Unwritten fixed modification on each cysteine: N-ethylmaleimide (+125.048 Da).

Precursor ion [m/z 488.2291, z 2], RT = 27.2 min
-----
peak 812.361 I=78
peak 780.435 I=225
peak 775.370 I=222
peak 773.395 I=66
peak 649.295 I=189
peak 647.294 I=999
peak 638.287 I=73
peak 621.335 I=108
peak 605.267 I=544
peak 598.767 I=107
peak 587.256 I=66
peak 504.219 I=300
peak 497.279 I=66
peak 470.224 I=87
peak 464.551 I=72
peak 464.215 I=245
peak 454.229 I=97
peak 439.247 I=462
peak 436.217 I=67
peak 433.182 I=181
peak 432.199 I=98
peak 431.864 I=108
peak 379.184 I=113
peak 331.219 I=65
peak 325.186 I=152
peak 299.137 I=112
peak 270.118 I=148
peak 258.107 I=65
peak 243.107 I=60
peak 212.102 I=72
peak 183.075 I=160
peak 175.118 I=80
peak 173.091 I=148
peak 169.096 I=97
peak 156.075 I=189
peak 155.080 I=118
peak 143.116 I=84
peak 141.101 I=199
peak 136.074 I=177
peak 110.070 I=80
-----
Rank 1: EAGLTAYNH [99%]
PTMs: none
Chemical formula: C42H62N12O15
Precursor error: -2.2 ppm
Share of listed intensity explained: 38%
Bond coverage: 7 of 8
Measured neutral mass: 974.444 Da
Cleavage: one end was not made by the enzyme
Stretches of unproven order: E1-A2
Peak assignments: [(110.070, "H immonium"), (136.074, "Y immonium"), (156.075, "y1"), (173.091, "a2"), (183.075, "b2-H2O"), (258.107, "b3"), (270.118, "y2"), (379.184, "y7-H2O++"), (433.182, "y3"), (454.229, "b5-H2O"), (504.219, "y4"), (587.256, "y5-H2O"), (605.267, "y5"), (775.370, "y7")]

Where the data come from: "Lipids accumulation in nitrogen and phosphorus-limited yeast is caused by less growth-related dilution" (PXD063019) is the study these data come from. The study's record names Yarrowia lipolytica and Rhodotorula toruloides. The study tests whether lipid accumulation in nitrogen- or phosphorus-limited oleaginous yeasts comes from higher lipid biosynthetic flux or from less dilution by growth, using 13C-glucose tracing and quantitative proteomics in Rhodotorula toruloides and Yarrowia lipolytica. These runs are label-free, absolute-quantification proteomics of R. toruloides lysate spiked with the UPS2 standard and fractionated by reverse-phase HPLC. Conditions of this sample: strain: IFO0880; material: cells; method: label-free data-dependent acquisition, Orbitrap Fusion Lumos. Peptides were produced with trypsin as the protease. The fragmentation method was HCD.